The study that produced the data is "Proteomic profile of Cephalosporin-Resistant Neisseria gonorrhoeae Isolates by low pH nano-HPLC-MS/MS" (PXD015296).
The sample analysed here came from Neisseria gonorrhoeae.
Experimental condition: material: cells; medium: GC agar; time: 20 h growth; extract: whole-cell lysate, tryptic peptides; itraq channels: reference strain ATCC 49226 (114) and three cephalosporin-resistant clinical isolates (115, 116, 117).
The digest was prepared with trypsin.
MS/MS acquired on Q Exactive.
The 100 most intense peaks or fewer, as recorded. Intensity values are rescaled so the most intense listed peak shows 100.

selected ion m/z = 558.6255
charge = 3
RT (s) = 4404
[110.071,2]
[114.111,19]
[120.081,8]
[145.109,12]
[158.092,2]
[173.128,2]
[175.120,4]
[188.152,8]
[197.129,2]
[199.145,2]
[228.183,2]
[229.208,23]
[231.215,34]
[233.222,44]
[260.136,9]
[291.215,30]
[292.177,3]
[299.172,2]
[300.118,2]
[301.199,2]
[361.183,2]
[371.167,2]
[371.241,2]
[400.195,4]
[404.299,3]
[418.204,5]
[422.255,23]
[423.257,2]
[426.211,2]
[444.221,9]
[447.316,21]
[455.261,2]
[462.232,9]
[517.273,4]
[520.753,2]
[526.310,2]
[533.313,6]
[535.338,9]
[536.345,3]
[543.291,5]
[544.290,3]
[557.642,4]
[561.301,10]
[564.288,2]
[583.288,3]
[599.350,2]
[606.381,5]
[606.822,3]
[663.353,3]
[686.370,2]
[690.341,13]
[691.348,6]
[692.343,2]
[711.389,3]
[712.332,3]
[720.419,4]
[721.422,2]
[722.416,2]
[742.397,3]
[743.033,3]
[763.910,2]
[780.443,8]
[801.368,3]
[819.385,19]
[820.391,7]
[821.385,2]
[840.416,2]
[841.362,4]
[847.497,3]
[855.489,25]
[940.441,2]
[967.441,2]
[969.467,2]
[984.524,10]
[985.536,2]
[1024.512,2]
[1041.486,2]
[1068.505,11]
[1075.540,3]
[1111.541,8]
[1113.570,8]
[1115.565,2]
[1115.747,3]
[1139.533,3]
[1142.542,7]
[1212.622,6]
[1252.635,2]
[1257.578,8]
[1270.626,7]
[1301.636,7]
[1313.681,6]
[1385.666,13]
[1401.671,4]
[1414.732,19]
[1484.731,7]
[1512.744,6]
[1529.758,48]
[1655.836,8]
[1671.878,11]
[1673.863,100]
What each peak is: 114.111 = reporter | 145.109 = whole tag | 260.136 = b1 | 291.215 = y1 | 299.172 = internal INA | 361.183 = b2 | 422.255 = y2 | 423.257 = y2 iso1 | 444.221 = b3-18 | 462.232 = b3 | 535.338 = y3 | 536.345 = y3 iso1 | 543.291 = b4-18 | 544.290 = b4-18 iso1 | 561.301 = b4 | 606.381 = y4 | 606.822 = y9^2+ | 690.341 = b5 | 691.348 = b5 iso1 | 720.419 = y5 | 721.422 = y5 iso1 | 841.362 = b6 | 984.524 = y7 | 985.536 = y7 iso1 | 1068.505 = b8 | 1111.541 = a9 | 1113.570 = y8 | 1139.533 = b9 | 1313.681 = y10 | 1414.732 = y11 | 1673.863 = precursor
Likeliest peptide: (+144.10)-DTTVEEINALMK(+144.10), carrying a sodium ion in place of a proton (+21.982 Da) at an undetermined site (0.90)